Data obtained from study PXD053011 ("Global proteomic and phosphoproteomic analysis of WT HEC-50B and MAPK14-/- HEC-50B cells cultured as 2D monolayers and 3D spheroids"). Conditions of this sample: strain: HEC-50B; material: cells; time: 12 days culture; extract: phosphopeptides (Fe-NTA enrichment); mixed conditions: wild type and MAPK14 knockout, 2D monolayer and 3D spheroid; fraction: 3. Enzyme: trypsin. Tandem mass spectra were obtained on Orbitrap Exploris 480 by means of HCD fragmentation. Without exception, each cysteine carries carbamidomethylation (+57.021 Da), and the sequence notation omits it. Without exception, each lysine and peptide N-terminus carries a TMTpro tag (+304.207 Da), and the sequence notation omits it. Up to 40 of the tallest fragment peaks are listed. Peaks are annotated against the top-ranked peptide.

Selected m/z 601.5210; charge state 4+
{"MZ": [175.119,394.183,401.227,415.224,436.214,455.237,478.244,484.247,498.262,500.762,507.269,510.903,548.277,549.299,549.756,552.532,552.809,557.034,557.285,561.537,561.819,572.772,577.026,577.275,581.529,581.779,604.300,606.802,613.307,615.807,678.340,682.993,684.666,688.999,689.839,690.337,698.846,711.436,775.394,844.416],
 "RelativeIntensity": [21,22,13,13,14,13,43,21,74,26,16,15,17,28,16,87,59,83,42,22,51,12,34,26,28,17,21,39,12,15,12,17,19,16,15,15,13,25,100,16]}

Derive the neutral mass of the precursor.
2402.055 Da, obtained as 4 × (m/z − 1.00728).

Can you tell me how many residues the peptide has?
17 residues in total.

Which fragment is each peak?
| m/z | ion |
|---|---|
| 175.119 | y1 |
| 436.214 | y4 |
| 549.299 | y5 |
| 678.340 | y6 |
| 775.394 | y7 |
| 549.756 | y9^2 |
| 415.224 | b4^2 |
| 844.416 | y8-98 |
| 500.762 | y9-98^2 |
| 606.802 | y11-98^2 |
| 455.237 | b5-17^2 |
| 498.262 | b6-98^2 |
| 604.300 | b8-98^2 |
| 577.026 | parent-98^4 |
| 577.275 | parent-98^4+i |

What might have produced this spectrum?
RHCAPS(+79.97)PDRS(+79.97)PELSSSR [near certain, 99%]

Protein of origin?
RNA-binding protein 15 (RBM15, Q96T37), residues 665 to 681.

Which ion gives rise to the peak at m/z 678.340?
The annotation at m/z 678.340 is y6, which stands for the last 6 residues (ELSSSR), charge 1+.